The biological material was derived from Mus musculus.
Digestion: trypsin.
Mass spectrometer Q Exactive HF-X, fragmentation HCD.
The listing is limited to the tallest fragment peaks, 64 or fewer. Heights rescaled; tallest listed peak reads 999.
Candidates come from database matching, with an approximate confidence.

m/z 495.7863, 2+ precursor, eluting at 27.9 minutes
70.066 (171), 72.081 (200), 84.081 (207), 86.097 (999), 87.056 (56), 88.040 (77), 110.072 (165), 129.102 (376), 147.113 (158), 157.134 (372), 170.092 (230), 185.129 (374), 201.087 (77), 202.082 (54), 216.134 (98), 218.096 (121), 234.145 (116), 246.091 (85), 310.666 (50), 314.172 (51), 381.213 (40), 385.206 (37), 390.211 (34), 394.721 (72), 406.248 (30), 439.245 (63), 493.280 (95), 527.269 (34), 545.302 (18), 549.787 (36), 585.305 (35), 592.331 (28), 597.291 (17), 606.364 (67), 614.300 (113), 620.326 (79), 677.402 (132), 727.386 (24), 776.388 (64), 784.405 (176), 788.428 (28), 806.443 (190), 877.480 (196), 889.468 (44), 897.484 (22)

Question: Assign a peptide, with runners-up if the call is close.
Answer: IAEALSKMK
Estimated confidence: very high, 99%

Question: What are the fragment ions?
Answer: K-NH3 immonium = 84.081; L/I immonium = 86.097; y1-H2O = 129.102; y1 = 147.113; a2 = 157.134; b2 = 185.129; int(AE) = 201.087; int(SK) = 216.134; b3 = 314.172; b4 = 385.206; y7-H2O(2+) = 394.721; y3 = 406.248; y8(2+) = 439.245; y4 = 493.280; y5 = 606.364; y6 = 677.402; y7-H2O = 788.428; y7 = 806.443; y8 = 877.480

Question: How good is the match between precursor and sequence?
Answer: The m/z should be 495.7863 in theory, so the error is +0.1 ppm.

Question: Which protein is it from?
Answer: DNA replication licensing factor MCM5 (Mcm5, P49718), residues 619 to 627.

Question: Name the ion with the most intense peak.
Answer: m/z: 86.097 | Ion: L/I immonium | Description: the immonium ion of leucine or isoleucine